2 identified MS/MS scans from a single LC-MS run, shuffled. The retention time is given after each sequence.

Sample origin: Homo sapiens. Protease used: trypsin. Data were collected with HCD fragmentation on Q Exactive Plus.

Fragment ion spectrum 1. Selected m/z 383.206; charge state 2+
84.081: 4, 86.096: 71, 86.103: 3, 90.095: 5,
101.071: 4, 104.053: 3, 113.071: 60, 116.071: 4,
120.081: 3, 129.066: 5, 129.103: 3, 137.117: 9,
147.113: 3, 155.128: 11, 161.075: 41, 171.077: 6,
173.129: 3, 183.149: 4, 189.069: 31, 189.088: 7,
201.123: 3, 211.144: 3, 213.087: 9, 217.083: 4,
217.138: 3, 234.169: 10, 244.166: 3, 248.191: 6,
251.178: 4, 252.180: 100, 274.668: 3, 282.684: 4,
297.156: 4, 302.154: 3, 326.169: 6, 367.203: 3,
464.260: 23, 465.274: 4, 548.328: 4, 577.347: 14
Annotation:
| m/z | ion |
|---|---|
| 155.128 | y1 |
| 252.180 | y2 |
| 464.260 | y4 |
| 577.347 | y5 |
| 189.069 | b2 |
| 302.154 | b3 |
| 137.117 | y1-18 |
| 234.169 | y2-18 |
| 161.075 | a2 |
| 183.149 | internal-LP-28 |
| 211.144 | internal-LP |
| 213.087 | internal-PD |
| 326.169 | internal-LPD |
| 86.096 | imm(L/I) |
| 104.053 | imm(M) |
Potential peptides:
* GMLPDPK(+8.01) [0.99]
RT: 34.7 min

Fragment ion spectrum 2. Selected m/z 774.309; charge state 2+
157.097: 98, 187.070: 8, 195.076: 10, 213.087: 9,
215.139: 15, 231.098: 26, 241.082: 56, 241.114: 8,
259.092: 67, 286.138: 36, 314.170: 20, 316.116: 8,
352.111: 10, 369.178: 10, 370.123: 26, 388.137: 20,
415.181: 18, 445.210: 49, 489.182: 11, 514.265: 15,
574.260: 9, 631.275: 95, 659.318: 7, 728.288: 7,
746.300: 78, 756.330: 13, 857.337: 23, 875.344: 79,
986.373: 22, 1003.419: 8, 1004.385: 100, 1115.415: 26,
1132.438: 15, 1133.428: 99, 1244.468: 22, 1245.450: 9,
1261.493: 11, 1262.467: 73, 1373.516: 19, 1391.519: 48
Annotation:
| m/z | ion |
|---|---|
| 314.170 | y2 |
| 445.210 | y3 |
| 631.275 | y5 |
| 746.300 | y6 |
| 875.344 | y7 |
| 1004.385 | y8 |
| 1133.428 | y9 |
| 1262.467 | y10 |
| 1391.519 | y11 |
| 157.097 | b2 |
| 286.138 | b3 |
| 415.181 | b4 |
| 728.288 | y6-18 |
| 857.337 | y7-18 |
| 986.373 | y8-18 |
| 1115.415 | y9-18 |
| 1244.468 | y10-18 |
| 1245.450 | y10-17 |
| 1373.516 | y11-18 |
| 187.070 | internal-GE |
| 231.098 | internal-EE-28 |
| 241.082 | internal-EE-18 |
| 259.092 | internal-EE |
| 370.123 | internal-EEE-18 |
| 388.137 | internal-EEE |
Potential peptides:
* GVEEEEEDGEMR(+10.01)E [0.99]
RT: 27.9 min